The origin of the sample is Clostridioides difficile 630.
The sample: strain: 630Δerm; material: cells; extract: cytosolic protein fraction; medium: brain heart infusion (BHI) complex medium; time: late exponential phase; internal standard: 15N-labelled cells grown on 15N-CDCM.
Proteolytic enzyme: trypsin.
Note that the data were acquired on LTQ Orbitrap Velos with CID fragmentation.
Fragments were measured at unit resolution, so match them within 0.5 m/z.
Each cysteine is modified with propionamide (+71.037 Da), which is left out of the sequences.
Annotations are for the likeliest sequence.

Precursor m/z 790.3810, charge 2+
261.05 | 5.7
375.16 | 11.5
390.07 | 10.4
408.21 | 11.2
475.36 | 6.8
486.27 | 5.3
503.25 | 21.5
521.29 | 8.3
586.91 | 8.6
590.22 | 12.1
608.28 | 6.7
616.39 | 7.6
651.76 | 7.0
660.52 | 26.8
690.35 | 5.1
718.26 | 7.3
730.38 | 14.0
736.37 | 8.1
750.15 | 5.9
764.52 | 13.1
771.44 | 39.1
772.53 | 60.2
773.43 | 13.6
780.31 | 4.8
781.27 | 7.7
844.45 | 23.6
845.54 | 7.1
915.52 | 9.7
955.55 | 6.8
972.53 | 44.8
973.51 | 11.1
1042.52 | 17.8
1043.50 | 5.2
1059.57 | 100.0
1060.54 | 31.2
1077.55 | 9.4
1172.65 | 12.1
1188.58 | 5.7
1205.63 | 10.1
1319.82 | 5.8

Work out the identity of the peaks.
375.16 → y3 +NNK
616.39 → y5 +LQ
730.38 → y6 +N
844.45 → y7 +N
915.52 → y8 +A
972.53 → y9 +G
1059.57 → y10 +S
1172.65 → y11 +I
586.91 → y11^2
660.52 → y12^2 +F
261.05 → b2 +EM
408.21 → b3 +F
521.29 → b4 +I
608.28 → b5 +S
736.37 → b7 +GA
1077.55 → b10 +NNL
1205.63 → b11 +Q
486.27 → y4-NH3
955.55 → y9-NH3
1042.52 → y10-NH3
390.07 → b3-H2O
590.22 → b5-H2O
718.26 → b7-H2O
1188.58 → b11-NH3
503.25 → b4-H2O or y4
845.54 → y7 iso1
973.51 → y9 iso1
1043.50 → y10-NH3 iso1
1060.54 → y10 iso1

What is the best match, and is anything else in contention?
EMFISGANNLQNNK (0.99)